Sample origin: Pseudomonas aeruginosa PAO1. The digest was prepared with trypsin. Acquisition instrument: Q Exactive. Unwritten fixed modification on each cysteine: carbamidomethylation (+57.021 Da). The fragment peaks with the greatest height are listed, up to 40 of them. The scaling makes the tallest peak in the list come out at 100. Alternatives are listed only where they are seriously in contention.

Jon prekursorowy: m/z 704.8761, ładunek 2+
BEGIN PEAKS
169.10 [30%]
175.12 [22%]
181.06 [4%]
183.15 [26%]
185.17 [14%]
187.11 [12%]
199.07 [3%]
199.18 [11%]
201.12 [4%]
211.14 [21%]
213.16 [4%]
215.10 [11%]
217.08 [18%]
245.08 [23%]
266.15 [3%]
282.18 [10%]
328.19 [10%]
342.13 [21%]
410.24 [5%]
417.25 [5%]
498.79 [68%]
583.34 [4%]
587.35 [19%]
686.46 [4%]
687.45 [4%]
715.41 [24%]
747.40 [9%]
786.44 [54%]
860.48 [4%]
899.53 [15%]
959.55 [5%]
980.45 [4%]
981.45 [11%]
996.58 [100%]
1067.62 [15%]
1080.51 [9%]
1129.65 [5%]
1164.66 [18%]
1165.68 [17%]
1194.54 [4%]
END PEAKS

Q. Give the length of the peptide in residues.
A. The peptide is 13 residues long.

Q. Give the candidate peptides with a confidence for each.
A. DEPAPLAQGLLER (99%)

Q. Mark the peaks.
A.
  175.12 y1+ +R
  417.25 y3+ +LE
  587.35 y5+ +GL
  715.41 y6+ +Q
  786.44 y7+ +A
  899.53 y8+ +L
  996.58 y9+ +P
  498.79 y9++
  1067.62 y10+ +A
  245.08 b2+ +DE
  342.13 b3+ +P
  217.08 a2+
  169.10 int(PA)
  183.15 int(PL-CO)
  211.14 int(PL)
  266.15 int(PAP)
  282.18 int(APL)
  410.24 int(PLAQ)

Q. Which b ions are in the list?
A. b2 and b3.

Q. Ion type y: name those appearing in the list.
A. y1, y3, y5, y6, y7, y8, y9 and y10.